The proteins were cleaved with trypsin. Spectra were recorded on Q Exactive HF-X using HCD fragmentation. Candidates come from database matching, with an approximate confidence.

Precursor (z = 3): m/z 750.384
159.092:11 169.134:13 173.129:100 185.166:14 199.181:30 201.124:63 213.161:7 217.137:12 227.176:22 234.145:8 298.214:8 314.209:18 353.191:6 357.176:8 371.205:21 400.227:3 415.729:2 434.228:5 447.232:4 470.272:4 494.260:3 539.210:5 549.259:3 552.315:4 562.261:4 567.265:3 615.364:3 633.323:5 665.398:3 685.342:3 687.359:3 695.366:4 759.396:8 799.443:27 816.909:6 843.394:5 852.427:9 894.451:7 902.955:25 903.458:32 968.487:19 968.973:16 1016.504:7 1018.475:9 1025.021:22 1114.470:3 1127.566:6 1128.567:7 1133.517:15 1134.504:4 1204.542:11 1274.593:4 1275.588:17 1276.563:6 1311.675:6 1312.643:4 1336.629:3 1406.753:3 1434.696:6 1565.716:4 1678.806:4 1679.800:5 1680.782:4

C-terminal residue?
Lysine, i.e. K.

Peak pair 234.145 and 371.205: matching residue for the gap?
Subtraction gives 137.060, which matches the residue mass of histidine (H) (137.059).

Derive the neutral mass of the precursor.
The expression (m/z − 1.00728) × 3 evaluates to 2248.130 Da.

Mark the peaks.
m/z 234.145: y(2) +SK
m/z 371.205: y(3) +H
m/z 470.272: y(4) +V
m/z 633.323: y(5) +Y
m/z 695.366: y(11)^2
m/z 759.396: y(12)^2 +Q
m/z 816.909: y(13)^2 +D
m/z 852.427: y(14)^2 +A
m/z 902.955: y(15)^2 +T
m/z 968.487: y(16)^2 +M
m/z 1025.021: y(17)^2 +L
m/z 201.124: b(2) +TV
m/z 314.209: b(3) +L
m/z 353.191: y(3)-H2O
m/z 1128.567: y(9)-NH3
m/z 894.451: y(15)-NH3^2
m/z 1016.504: y(17)-NH3^2
m/z 843.394: b(8)-NH3
m/z 173.129: a(2)
m/z 185.166: int VL-CO
m/z 213.161: int VL
m/z 903.458: y(15)^2 13C

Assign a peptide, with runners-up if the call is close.
1. TVLMTADQMLNRIEYVHSK | 99%

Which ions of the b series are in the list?
b2 and b3.

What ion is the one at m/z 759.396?
At m/z 759.396: y(12)^2, corresponding to the last 12 residues (QMLNRIEYVHSK), charge 2+.

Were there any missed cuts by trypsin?
The enzyme failed to cut after R12, giving a count of 1.

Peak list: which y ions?
y2, y3, y4, y5, y11, y12, y13, y14, y15, y16 and y17.